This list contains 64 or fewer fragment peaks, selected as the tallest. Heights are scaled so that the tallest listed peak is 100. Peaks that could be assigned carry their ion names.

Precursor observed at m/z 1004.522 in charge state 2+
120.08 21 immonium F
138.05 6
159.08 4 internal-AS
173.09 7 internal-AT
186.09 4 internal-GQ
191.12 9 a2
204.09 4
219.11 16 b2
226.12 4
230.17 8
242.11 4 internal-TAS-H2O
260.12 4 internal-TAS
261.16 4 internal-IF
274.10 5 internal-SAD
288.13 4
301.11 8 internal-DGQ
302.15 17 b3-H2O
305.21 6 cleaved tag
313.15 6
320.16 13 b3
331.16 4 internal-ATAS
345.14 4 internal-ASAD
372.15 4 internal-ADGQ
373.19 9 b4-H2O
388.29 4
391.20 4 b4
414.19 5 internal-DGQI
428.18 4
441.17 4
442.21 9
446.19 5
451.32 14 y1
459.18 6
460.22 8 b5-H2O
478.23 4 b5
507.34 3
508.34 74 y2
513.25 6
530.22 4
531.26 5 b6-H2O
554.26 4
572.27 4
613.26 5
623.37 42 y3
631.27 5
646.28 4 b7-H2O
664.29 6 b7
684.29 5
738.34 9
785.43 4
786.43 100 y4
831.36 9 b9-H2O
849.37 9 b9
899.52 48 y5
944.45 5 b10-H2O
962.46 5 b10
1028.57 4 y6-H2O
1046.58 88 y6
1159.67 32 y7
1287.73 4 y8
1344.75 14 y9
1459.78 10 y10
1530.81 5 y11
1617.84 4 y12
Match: FATASADGQIFIYDGK[+304.2071]
Estimated confidence: 99%
Elemental formula: C86[13C]7H139N19[15N]2O28
Species: Rattus norvegicus
Precursor neutral mass: 2007.029 Da
Residues the ladder does not order: F1-A2

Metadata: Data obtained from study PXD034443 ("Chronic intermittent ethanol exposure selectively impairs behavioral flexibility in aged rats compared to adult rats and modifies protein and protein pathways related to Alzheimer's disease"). Source organism: Rattus norvegicus. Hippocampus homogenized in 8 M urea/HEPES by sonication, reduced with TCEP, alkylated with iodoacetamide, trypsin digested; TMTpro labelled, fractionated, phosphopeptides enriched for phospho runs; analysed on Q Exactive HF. Cleaved with trypsin. Acquired on Q Exactive HF.